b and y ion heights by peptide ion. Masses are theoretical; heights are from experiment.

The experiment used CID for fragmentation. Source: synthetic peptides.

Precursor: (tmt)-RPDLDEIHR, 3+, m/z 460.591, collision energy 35
#1 175.119 80 y1
#2 193.639 10 b1++
#3 299.679 410 b3++
#4 312.178 20 y2
#5 335.169 20 y5++
#6 356.221 30 b4++
#7 386.271 20 b1
#8 413.735 999 b5++
#9 425.262 80 y3
#10 449.225 30 y7++
#11 478.256 50 b6++
#12 534.798 50 b7++
#13 554.305 509 y4
#14 598.351 10 b3
#15 603.327 280 b8++
#16 669.331 40 y5
#17 782.416 70 y6
#18 826.462 10 b5

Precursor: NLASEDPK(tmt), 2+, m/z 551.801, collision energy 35
#1 228.134 290 b2
#2 299.171 280 b3
#3 359.203 30 y4++
#4 376.276 160 y1
#5 386.203 130 b4
#6 402.719 90 y5++
#7 438.237 290 y6++
#8 473.328 999 y2
#9 494.779 80 y7++
#10 515.246 260 b5
#11 588.355 470 y3
#12 630.273 539 b6
#13 717.398 200 y4
#14 727.326 50 b7
#15 804.430 549 y5
#16 875.467 380 y6

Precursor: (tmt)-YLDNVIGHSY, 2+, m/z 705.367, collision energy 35
#1 269.113 10 y2
#2 393.234 30 b1
#3 395.198 20 y7++
#4 406.172 100 y3
#5 463.194 150 y4
#6 506.318 20 b2
#7 571.314 699 b8++
#8 576.278 110 y5
#9 614.830 999 b9++
#10 621.345 300 b3
#11 675.346 10 y6
#12 735.387 90 b4
#13 789.389 150 y7
#14 834.456 410 b5
#15 904.416 10 y8
#16 947.540 729 b6
#17 1004.561 699 b7
#18 1017.500 20 y9
#19 1141.620 30 b8

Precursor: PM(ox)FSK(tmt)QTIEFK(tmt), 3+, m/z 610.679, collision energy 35
#1 245.095 50 b2
#2 376.276 90 y1
#3 392.164 20 b3
#4 418.731 100 b5++
#5 479.196 20 b4
#6 482.760 130 b6++
#7 523.344 170 y2
#8 533.284 110 b7++
#9 589.826 999 b8++
#10 652.387 320 y3
#11 654.347 80 b9++
#12 676.421 30 y7++
#13 719.937 90 y8++
#14 727.881 30 b10++
#15 765.471 160 y4
#16 793.471 300 y9++
#17 836.454 110 b5
#18 866.518 80 y5
#19 866.989 50 y10++
#20 994.577 30 y6

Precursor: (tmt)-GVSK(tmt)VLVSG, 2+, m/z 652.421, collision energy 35
#1 287.192 30 b1
#2 386.260 20 b2
#3 415.779 110 b4++
#4 465.313 300 b5++
#5 473.292 20 b3
#6 521.855 869 b6++
#7 571.389 999 b7++
#8 614.905 400 b8++
#9 830.550 20 b4
#10 831.550 20 y6
#11 918.582 50 y7
#12 929.618 20 b5
#13 1017.651 10 y8
#14 1042.703 20 b6

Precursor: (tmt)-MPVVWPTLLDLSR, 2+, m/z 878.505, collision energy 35
#1 361.211 330 b1
#2 375.235 130 y3
#3 458.263 30 b2
#4 490.262 20 y4
#5 557.332 120 b3
#6 603.346 20 y5
#7 656.400 250 b4
#8 698.403 20 y12++
#9 716.430 20 y6
#10 817.478 30 y7
#11 842.480 220 b5
#12 914.531 370 y8
#13 1040.580 20 b7
#14 1100.610 290 y9
#15 1153.664 30 b8
#16 1199.678 130 y10
#17 1266.748 20 b9
#18 1298.747 30 y11
#19 1381.775 170 b10
#20 1395.799 999 y12
#21 1581.891 20 b12

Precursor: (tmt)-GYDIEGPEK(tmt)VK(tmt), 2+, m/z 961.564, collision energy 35
#1 287.192 20 b1
#2 376.276 160 y1
#3 450.255 70 b2
#4 475.344 90 y2
#5 529.852 40 y5++
#6 558.363 210 y6++
#7 565.282 999 b3
#8 622.884 50 y7++
#9 678.366 170 b4
#10 679.426 559 y8++
#11 724.395 140 b9++
#12 736.940 50 y9++
#13 773.930 220 b10++
#14 807.409 789 b5
#15 818.472 60 y10++
#16 832.602 310 y3
#17 864.430 170 b6
#18 1058.697 220 y5
#19 1090.525 220 b8
#20 1115.719 959 y6
#21 1244.761 290 y7
#22 1357.846 899 y8
#23 1447.783 140 b9
#24 1472.872 100 y9
#25 1546.852 230 b10
#26 1635.936 30 y10

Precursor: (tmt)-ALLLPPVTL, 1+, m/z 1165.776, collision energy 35
#1 414.291 110 b2
#2 526.324 200 y5
#3 527.375 180 b3
#4 639.408 100 y6
#5 640.460 999 b4
#6 737.512 50 b5
#7 752.492 20 y7
#8 933.633 100 b7
#9 1034.681 589 b8

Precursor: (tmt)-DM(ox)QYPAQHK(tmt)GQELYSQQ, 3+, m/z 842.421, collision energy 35
#1 345.197 64 b1
#2 362.167 38 y3
#3 492.233 13 b2
#4 525.230 77 y4
#5 608.785 141 b8++
#6 620.291 64 b3
#7 638.314 38 y5
#8 723.881 179 y10++
#9 767.357 26 y6
#10 783.354 179 b4
#11 787.910 999 y11++
#12 815.924 205 b10++
#13 823.428 26 y12++
#14 871.955 166 y13++
#15 879.953 115 b11++
#16 880.407 77 b5
#17 944.475 320 b12++
#18 951.444 51 b6
#19 952.437 77 y8
#20 953.486 51 y14++
#21 1001.017 218 b13++
#22 1017.516 13 y15++
#23 1079.503 102 b7
#24 1082.548 384 b14++
#25 1091.033 90 y16++
#26 1126.065 115 b15++
#27 1190.094 141 b16++
#28 1216.562 26 b8
#29 1309.695 51 y9
#30 1446.754 26 y10